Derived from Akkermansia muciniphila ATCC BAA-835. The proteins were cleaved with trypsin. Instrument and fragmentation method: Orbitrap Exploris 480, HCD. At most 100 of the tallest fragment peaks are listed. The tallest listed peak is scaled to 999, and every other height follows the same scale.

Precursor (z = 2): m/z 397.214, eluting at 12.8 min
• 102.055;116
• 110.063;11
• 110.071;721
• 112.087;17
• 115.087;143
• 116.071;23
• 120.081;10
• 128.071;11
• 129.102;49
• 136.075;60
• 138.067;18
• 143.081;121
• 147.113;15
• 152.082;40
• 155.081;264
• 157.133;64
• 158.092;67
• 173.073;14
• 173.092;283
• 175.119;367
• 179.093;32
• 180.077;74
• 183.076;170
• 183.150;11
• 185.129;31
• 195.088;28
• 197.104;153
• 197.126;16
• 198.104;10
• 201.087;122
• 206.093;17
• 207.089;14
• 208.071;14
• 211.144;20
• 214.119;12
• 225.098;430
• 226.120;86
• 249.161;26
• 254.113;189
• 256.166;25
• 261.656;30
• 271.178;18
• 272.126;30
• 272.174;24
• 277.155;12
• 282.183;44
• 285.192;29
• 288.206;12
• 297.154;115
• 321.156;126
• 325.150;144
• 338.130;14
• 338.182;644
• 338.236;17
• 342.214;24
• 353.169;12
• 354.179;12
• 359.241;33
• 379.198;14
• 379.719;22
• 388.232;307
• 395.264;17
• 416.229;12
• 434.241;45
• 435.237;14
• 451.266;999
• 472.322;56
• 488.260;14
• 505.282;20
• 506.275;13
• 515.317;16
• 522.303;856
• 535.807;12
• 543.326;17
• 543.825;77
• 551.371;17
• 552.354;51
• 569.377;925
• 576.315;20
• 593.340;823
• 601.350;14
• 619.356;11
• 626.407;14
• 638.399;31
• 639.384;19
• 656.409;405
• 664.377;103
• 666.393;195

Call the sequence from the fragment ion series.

Precursor m/z 397.214 at 2+ works out to 792.413 Da neutral mass.

y series | from C-terminus | start H2O + H+ (19.018):
y1 175.119: +156.101 = R
y2 338.182: +163.063 = Y
y3 451.266: +113.084 = L/I
y4 522.303: +71.037 = A
y5 593.340: +71.037 = A
y6 664.377: +71.037 = A
From the end of the y ladder to the whole peptide (MH+): 129.04 = E

Starting from a proton (1.007), the b series reads from the N-terminus:
b2 201.087: +200.080 = a gap consistent with A + E, or C + P
b3 272.126: +71.039 = A

The matched peptide reads EAAALYR and has a calculated mass of 792.413 Da. The ladders do not distinguish L from I.

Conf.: secure
Peak identities: 175.119 = y1, 338.182 = y2, 451.266 = y3, 522.303 = y4, 261.656 = y4 2+, 593.340 = y5, 664.377 = y6, 201.087 = b2, 272.126 = b3, 158.092 = y1-NH3, 321.156 = y2-NH3, 434.241 = y3-NH3, 505.282 = y4-NH3, 576.315 = y5-NH3, 183.076 = b2-H2O, 254.113 = b3-H2O, 325.150 = b4-H2O, 102.055 = a1, 173.092 = a2, 115.087 = int AA-CO, 143.081 = int AA, 157.133 = int AL-CO, 185.129 = int AL, 214.119 = int AAA, 249.161 = int LY-CO, 256.166 = int AAL, 277.155 = int LY, 112.087 = immonium R-NH3, 136.075 = immonium Y
Probable second peptide in the scan: HSPLALR (2+, m/z 397.24): 225.098 = b2, 359.241 = y3, 435.237 = b4, 472.322 = y4, 506.275 = b5, 569.377 = y5, 619.356 = b6, 656.409 = y6